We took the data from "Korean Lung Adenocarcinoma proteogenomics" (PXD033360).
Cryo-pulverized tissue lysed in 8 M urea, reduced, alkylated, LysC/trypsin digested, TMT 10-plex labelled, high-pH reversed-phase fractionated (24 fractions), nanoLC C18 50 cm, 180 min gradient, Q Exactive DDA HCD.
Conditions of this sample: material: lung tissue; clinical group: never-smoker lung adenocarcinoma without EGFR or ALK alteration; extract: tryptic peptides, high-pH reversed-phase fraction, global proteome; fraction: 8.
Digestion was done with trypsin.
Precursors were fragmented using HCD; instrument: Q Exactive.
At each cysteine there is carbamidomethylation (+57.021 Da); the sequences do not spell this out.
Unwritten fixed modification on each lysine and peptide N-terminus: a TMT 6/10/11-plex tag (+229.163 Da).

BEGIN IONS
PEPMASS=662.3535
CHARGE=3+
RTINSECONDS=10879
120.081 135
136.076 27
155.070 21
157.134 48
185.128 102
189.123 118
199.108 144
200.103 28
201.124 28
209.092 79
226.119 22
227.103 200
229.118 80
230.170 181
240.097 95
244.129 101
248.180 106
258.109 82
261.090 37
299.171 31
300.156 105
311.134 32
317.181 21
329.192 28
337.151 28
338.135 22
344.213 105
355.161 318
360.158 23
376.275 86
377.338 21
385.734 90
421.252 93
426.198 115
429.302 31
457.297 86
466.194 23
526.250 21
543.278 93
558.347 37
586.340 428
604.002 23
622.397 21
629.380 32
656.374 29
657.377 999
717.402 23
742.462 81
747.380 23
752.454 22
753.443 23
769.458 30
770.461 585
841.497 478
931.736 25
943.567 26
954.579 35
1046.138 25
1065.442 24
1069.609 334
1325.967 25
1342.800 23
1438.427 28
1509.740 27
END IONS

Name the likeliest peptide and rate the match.
NLEALALDLMEPEQAV, probability 0.99

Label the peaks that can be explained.
b4 at 657.377 | b5 at 770.461 | b6 at 841.497 | b3 at 586.340 | b8 at 1069.609 | int PEQ at 355.161 | int EP at 227.103 | whole tag at 230.170 | int EP-CO at 199.108 | y2 at 189.123 | int PEQA at 426.198 | b1 at 344.213 | y3-NH3 at 300.156 | int AL at 185.128 | int EQ-H2O at 240.097 | y5 at 543.278 | b2 at 457.297 | int EQ at 258.109 | a5 at 742.462 | int LD at 229.118 | int EP-H2O at 209.092 | int AL-CO at 157.134 | int ME at 261.090 | a3 at 558.347 | b7 at 954.579 | a4 at 629.380 | a2 at 429.302 | y3-H2O at 299.171 | int PEQ-H2O at 337.151 | int LD-CO at 201.124 | int QA at 200.103 | int DLM at 360.158 | b5-H2O at 752.454 | y5-NH3 at 526.250 | y3 at 317.181

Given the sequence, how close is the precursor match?
Expected m/z 662.3536; deviation -0.2 ppm.

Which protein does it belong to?
X-ray repair cross-complementing protein 6 (XRCC6, P12956), residues 489 to 504.

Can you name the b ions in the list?
b1, b2, b3, b4, b5, b6, b7 and b8.

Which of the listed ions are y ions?
y2, y3 and y5.